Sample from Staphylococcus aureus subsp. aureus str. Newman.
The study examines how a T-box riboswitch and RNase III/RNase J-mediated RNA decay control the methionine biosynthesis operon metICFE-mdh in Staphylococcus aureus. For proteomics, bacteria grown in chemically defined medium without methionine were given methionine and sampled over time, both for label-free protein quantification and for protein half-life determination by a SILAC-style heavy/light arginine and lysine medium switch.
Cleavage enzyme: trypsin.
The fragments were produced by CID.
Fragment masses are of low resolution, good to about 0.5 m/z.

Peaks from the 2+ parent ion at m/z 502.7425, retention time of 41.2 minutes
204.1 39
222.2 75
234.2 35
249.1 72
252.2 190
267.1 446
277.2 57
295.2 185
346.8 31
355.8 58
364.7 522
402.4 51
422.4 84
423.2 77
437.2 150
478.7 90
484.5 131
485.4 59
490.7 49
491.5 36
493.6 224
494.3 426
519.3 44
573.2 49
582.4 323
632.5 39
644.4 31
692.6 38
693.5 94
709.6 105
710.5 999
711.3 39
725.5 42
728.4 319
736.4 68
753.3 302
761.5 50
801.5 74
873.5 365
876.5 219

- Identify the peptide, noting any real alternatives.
  MYQC[+57.0215]GLPK[+8.0142], 99%

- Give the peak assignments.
  y2-H2O at 234.2, y2 at 252.2, a2 at 267.1, b2-H2O at 277.2, b2 at 295.2, y6 2+ at 355.8, y4 at 422.4, b3 at 423.2, y7 2+ at 437.2, precursor-H2O 2+ at 493.6, y5 at 582.4, y6-NH3 at 693.5, y6 at 710.5, y6 isotope at 711.3, b6-NH3 at 736.4, b6 at 753.3, y7 at 873.5

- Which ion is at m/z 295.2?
  Ion b2 is the peak at m/z 295.2: the first 2 residues (MY), charge 1+.

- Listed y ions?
  y2, y4, y5, y6 and y7.

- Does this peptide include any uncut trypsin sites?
  It has none.